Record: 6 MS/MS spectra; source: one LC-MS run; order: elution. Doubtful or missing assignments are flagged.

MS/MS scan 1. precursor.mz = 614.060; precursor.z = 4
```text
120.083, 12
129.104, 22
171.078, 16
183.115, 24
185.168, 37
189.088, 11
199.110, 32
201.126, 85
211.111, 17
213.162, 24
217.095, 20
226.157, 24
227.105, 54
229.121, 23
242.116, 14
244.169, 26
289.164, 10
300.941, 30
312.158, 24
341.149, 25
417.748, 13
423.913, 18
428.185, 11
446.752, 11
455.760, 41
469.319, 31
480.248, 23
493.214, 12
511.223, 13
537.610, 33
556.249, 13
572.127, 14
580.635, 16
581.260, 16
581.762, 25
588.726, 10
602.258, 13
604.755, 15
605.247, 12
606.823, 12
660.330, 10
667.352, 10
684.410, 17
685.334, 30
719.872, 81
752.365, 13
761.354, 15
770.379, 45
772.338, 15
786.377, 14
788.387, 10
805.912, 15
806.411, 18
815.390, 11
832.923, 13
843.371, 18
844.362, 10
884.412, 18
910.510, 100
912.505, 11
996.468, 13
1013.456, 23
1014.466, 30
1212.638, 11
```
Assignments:
ion	m/z
y2 +PK	244.169
y4 +PK	469.319
y6 +SQ	684.410
y8 +PE	910.510
y8^2	455.760
y11 +NST	1212.638
y11^2	606.823
y13^2 +PE	719.872
y13^3	480.248
y15^2 +PE	832.923
b2 +EV	229.121
b6	660.330
b7 +Q	788.387
y1-18	129.104
y2-18	226.157
y8-18^2	446.752
b2-18	211.111
b3-18	312.158
b7-18	770.379
b9-18	996.468
a2	201.126
int. TS-18	171.078
int. TS	189.088
int. TP	199.110
int. PE	227.105
int. PEN	341.149
int. PENS	428.185
int. PESQPK	667.352
Best candidate: EVTSDKQPEPENSTPESQPKPK at M+1
Probability correct: 0.90
Share of listed intensity explained: 56% | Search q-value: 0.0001

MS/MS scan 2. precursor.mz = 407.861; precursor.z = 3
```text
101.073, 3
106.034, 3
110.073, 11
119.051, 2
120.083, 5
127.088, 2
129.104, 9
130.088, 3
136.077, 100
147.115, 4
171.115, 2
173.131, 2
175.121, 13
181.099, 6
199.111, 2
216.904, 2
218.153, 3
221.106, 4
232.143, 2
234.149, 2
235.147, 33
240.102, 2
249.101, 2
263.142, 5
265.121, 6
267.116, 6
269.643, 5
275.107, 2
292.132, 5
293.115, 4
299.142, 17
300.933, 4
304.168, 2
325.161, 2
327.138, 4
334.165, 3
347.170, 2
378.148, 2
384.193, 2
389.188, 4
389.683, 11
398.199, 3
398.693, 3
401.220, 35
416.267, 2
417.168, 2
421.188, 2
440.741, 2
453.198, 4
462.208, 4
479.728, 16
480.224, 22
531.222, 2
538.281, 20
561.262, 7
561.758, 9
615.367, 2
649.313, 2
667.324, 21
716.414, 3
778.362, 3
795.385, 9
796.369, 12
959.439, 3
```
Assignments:
ion	m/z
y1 +R	175.121
y2 +E	304.168
y3 +P	401.220
y4 +H	538.281
y4^2	269.643
y5 +E	667.324
y5^2	334.165
y6 +Q(deam)	796.369
y7 +Y	959.439
y7^2	480.224
y8^2 +Y	561.758
b2 +VY	263.142
y3-17	384.193
y5-18	649.313
y5-18^2	325.161
y6-18	778.362
y6-18^2	389.683
a2	235.147
int. YQ(deam)-28	265.121
int. YQ(deam)	293.115
int. YY-28	299.142
int. YY	327.138
imm(H)	110.073
imm(Y)	136.077
Best candidate: VYYQ(deam)EHPER
Probability correct: 0.90
Other contenders: VYYQEHPER at M+1 [0.05]
Share of listed intensity explained: 70% | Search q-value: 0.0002

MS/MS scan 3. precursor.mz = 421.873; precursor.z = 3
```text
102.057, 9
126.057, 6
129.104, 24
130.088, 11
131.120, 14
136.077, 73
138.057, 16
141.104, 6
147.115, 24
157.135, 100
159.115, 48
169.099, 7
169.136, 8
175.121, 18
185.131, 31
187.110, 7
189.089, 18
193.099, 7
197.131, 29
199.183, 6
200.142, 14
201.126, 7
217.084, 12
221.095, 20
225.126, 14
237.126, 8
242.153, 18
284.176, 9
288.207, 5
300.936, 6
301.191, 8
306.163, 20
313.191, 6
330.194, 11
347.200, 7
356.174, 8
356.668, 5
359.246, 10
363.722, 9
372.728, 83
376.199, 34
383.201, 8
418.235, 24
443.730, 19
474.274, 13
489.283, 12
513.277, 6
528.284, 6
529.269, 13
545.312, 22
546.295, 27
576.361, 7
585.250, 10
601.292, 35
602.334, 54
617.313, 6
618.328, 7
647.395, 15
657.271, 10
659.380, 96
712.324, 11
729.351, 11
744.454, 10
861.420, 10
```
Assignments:
ion	m/z
y1 +K	147.115
y2 +H	284.176
y7	861.420
b2 +SV	187.110
y1-18	129.104
y1-17	130.088
y4-17	513.277
y6-17	729.351
b2-18	169.099
a2	159.115
imm(E)	102.057
Best candidate: SVSEDSEFVHK
Probability correct: 0.35
Other contenders: anything else [0.65]

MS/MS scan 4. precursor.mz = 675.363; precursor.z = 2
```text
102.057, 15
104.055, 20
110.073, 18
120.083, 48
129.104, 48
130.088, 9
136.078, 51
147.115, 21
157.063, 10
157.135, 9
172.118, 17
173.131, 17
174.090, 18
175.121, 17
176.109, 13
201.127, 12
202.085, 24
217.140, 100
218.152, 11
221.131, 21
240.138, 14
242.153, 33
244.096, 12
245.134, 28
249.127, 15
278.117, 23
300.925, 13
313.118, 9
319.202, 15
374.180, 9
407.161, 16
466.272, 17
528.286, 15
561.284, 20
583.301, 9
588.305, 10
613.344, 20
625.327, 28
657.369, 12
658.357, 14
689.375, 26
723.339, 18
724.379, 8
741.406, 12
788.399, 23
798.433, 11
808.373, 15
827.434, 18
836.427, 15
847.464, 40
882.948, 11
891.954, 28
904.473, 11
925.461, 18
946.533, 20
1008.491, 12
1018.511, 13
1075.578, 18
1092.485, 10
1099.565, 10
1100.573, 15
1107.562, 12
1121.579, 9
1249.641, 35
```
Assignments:
ion	m/z
y1 +R	175.121
y8	808.373
y10 +SL	1008.491
y11 +V	1107.562
b2 +LQ	242.153
b11-18	1099.565
imm(M)	104.055
b11-18 M+1	1100.573
Best candidate: LQVSLGVDTGM(ox)GR at M+1
Probability correct: 0.30
Other contenders: anything else [0.70]

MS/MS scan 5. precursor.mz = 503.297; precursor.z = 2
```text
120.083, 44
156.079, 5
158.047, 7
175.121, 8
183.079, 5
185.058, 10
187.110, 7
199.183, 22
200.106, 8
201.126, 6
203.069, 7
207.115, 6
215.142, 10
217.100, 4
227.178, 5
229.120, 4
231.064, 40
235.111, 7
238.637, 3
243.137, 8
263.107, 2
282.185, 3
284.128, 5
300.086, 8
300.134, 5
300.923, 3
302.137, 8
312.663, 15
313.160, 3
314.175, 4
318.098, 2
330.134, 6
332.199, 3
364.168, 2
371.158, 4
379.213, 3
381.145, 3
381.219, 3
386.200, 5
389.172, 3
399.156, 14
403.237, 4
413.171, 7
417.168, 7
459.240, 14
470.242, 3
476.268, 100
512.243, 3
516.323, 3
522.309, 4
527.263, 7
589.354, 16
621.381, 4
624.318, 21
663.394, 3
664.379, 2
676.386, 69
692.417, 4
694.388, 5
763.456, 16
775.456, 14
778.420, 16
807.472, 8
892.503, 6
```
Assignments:
ion	m/z
y3 +NAK	332.199
y4 +A	403.237
y5 +I	516.323
y6 +F	663.394
y7 +D	778.420
b2 +LI	227.178
y2-17	201.126
a2	199.183
imm(F)	120.083
Best candidate: LIDFIANAK at M+1
Probability correct: 0.65
Other contenders: anything else [0.35]

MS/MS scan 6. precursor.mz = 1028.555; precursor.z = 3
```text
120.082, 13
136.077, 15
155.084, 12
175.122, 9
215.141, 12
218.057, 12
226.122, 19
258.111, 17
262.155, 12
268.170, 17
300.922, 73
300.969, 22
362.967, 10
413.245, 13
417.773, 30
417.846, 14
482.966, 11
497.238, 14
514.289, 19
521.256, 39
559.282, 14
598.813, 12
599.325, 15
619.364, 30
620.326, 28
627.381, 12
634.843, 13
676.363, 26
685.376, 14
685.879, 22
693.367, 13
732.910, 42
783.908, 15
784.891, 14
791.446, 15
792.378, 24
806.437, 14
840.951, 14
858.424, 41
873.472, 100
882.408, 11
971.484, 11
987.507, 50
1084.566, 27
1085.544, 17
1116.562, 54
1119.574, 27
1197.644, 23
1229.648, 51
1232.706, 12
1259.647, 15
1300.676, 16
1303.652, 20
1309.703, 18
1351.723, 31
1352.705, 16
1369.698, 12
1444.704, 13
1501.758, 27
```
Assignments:
ion	m/z
y1 +R	175.122
y2 +S	262.155
y5 +GMA	521.256
y6 +V	620.326
y9 +PGV	873.472
y10 +N	987.507
y11 +E	1116.562
y12 +I	1229.648
y13 +A	1300.676
y16 +GGS	1501.758
b4	413.245
b5 +T	514.289
b6 +I	627.381
b10	1084.566
b11 +I	1197.644
y14-18	1369.698
b13-18	1351.723
b13-17	1352.705
int. PG	155.084
int. IT	215.141
Best candidate: IGEITIENDVIATIVGGSAIENPGVVGMASR at M+1
Probability correct: 0.99
Share of listed intensity explained: 43% | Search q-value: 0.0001

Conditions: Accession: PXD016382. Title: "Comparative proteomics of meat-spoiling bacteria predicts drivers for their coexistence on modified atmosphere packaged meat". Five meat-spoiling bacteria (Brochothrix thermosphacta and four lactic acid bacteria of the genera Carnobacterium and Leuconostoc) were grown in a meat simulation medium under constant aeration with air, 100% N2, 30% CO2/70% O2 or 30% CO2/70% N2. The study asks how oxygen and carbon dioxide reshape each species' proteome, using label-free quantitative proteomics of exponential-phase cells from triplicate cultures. The sample: material: bacterial cells; medium: meat simulation medium; time: exponential growth phase. Cleaved with trypsin. Acquired on Q Exactive HF-X with HCD.